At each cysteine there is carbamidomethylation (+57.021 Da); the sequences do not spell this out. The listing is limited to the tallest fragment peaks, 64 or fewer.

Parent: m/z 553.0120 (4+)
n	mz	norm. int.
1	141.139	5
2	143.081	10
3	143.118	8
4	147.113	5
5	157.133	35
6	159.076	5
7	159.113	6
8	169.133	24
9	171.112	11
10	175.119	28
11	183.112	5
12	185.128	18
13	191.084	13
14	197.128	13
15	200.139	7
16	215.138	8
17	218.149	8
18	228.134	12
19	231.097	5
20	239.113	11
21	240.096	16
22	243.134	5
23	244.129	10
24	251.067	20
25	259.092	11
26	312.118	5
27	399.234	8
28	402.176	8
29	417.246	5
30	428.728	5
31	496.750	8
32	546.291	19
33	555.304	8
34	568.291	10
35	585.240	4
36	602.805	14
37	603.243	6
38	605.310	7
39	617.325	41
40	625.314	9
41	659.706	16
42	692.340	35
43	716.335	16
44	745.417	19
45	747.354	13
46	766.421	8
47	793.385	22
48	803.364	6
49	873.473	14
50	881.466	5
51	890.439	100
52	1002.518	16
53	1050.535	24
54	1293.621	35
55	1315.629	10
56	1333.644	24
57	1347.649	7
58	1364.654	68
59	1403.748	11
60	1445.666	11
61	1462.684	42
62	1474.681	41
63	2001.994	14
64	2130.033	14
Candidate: THYSNIEANESEEVRQFR
Match confidence: 90%
Close rivals: none
Calculated mass: 2208.0196 Da
Bond coverage: 7 of 17
Protein match: Calpain small subunit 1 (CAPNS1, P04632)
Organism: Homo sapiens
Measured neutral mass: 2208.019 Da
Annotated peaks: y1 175.119; b2 239.113; b3 402.176; b5-H2O 585.240; b6 716.335; y12²⁺ 747.354; y8 1050.535; y10 1293.621; y11 1364.654

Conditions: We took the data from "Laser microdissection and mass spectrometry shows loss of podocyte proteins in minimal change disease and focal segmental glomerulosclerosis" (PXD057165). Sample from Homo sapiens. Sample conditions: material: kidney glomeruli (laser-microdissected, FFPE biopsy); clinical group: membranous nephropathy. Digestion: trypsin. Spectra from Q Exactive.